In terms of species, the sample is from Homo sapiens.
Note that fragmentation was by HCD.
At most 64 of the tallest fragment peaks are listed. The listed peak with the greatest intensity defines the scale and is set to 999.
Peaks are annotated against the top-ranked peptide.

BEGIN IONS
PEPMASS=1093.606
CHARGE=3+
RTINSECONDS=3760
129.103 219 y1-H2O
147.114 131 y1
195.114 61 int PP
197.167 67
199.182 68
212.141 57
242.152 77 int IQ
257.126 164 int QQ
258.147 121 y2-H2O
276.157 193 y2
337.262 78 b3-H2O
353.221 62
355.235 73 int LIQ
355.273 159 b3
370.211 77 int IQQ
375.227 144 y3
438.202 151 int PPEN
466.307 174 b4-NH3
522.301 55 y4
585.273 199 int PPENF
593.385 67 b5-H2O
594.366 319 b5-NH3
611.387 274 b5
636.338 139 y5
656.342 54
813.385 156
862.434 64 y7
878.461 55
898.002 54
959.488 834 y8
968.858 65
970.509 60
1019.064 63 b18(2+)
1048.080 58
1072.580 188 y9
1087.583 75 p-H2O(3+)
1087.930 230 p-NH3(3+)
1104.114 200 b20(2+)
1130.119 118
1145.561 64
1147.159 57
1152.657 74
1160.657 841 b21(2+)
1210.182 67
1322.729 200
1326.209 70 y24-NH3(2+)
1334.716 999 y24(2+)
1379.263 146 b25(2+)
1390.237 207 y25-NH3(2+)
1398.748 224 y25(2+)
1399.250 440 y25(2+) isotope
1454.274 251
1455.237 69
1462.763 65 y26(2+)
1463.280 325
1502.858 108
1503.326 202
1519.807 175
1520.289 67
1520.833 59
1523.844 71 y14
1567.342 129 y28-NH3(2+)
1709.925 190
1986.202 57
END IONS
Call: KLIQQPQNASMFVNRPALGILPPENFVEK
Match probability: 90%
Lower-ranked matches: none
Modified residues: none | Molecular formula: C149H240N40O41S | Theoretical neutral mass: 3277.7645 Da | Bond coverage: 13 of 28 | Measured neutral mass: 3277.796 Da